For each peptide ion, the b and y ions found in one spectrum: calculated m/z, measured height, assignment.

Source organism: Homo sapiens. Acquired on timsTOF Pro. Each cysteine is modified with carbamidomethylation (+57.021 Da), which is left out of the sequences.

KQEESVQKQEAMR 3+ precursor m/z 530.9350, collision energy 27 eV
257.16 ... 855 [b2]
386.20 ... 90 [b3]
506.24 ... 792 [y4]
515.25 ... 468 [b4]
602.28 ... 657 [b5]
603.30 ... 891 [y10(2+)]
634.30 ... 999 [y5]
667.82 ... 882 [y11(2+)]
701.35 ... 441 [b6]
731.85 ... 846 [y12(2+)]
762.39 ... 378 [y6]
829.41 ... 792 [b7]
890.45 ... 522 [y7]
1085.56 ... 495 [b9]

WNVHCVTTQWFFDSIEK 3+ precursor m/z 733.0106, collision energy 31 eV
389.24 ... 513 [y3]
400.20 ... 459 [b3]
443.22 ... 864 [y7(2+)]
449.21 ... 603 [b7(2+)]
476.27 ... 810 [y4]
499.73 ... 891 [b8(2+)]
536.26 ... 999 [y8(2+)]
537.26 ... 666 [b4]
563.76 ... 252 [b9(2+)]
591.30 ... 540 [y5]
600.29 ... 909 [y9(2+)]
730.33 ... 81 [b11(2+)]
738.37 ... 729 [y6]
796.36 ... 486 [b6]
885.44 ... 576 [y7]
897.40 ... 612 [b7]
904.90 ... 891 [b14(2+)]
948.95 ... 522 [y15(2+)]
961.44 ... 927 [b15(2+)]
1071.51 ... 666 [y8]
1126.51 ... 414 [b9]
1300.62 ... 810 [y10]

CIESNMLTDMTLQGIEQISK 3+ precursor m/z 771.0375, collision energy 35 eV
403.16 ... 581 [b3]
475.29 ... 517 [y4]
490.20 ... 446 [b4]
604.24 ... 730 [b5]
604.33 ... 496 [y5]
717.41 ... 149 [y6]
735.28 ... 744 [b6]
774.44 ... 999 [y7]
848.36 ... 319 [b7]
902.49 ... 609 [y8]
949.41 ... 269 [b8]
1015.58 ... 630 [y9]
1064.44 ... 220 [b9]
1116.63 ... 524 [y10]
1247.67 ... 64 [y11]
1296.53 ... 255 [b11]

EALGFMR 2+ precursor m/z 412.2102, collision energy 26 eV
306.16 ... 666 [y2]
453.23 ... 819 [y3]
510.25 ... 927 [y4]
623.33 ... 999 [y5]
694.37 ... 837 [y6]

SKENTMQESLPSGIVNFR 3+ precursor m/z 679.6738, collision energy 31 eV
345.18 ... 437 [b3]
436.23 ... 492 [y3]
445.25 ... 813 [y8(2+)]
474.71 ... 404 [b8(2+)]
501.79 ... 381 [y9(2+)]
518.22 ... 414 [b9(2+)]
535.30 ... 460 [y4]
560.27 ... 279 [b5]
574.77 ... 297 [b10(2+)]
648.38 ... 270 [y5]
691.31 ... 172 [b6]
705.40 ... 428 [y6]
792.44 ... 270 [y7]
819.37 ... 190 [b7]
858.42 ... 283 [b16(2+)]
889.49 ... 999 [y8]
975.49 ... 441 [y17(2+)]
1002.57 ... 232 [y9]
1035.44 ... 242 [b9]
1089.61 ... 163 [y10]
1148.53 ... 497 [b10]
1389.63 ... 209 [b13]

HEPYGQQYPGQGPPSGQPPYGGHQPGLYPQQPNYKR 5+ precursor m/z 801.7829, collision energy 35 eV
466.28 ... 515 [y3]
515.78 ... 626 [y8(2+)]
580.32 ... 818 [y4]
584.25 ... 807 [b5]
677.37 ... 656 [y5]
712.30 ... 797 [b6]
730.89 ... 999 [y12(2+)]
840.36 ... 696 [b7]
1003.43 ... 444 [b8]
1157.50 ... 212 [b10]

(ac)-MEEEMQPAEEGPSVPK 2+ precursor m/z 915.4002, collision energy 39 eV
244.17 ... 701 [y2]
432.14 ... 748 [b3]
561.19 ... 66 [b4]
584.34 ... 377 [y6]
692.23 ... 999 [b5]
820.29 ... 417 [b6]
1010.52 ... 973 [y10]
1400.53 ... 370 [b12]

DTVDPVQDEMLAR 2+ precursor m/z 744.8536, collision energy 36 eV
217.08 ... 164 [b2]
246.16 ... 122 [y2]
316.15 ... 741 [b3]
359.24 ... 274 [y3]
431.18 ... 616 [b4]
490.28 ... 164 [y4]
528.23 ... 308 [b5]
619.32 ... 474 [y5]
627.30 ... 190 [b6]
734.35 ... 707 [y6]
755.36 ... 52 [b7]
862.41 ... 505 [y7]
870.38 ... 170 [b8]
961.48 ... 112 [y8]
999.43 ... 114 [b9]
1058.53 ... 999 [y9]
1173.56 ... 483 [y10]
1272.63 ... 18 [y11]

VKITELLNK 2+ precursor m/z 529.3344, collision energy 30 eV
228.17 ... 632 [b2]
261.16 ... 977 [y2]
341.25 ... 646 [b3]
374.24 ... 404 [y3]
442.30 ... 338 [b4]
487.32 ... 433 [y4]
571.34 ... 691 [b5]
616.37 ... 999 [y5]
684.43 ... 367 [b6]
717.41 ... 970 [y6]
830.50 ... 816 [y7]
958.59 ... 411 [y8]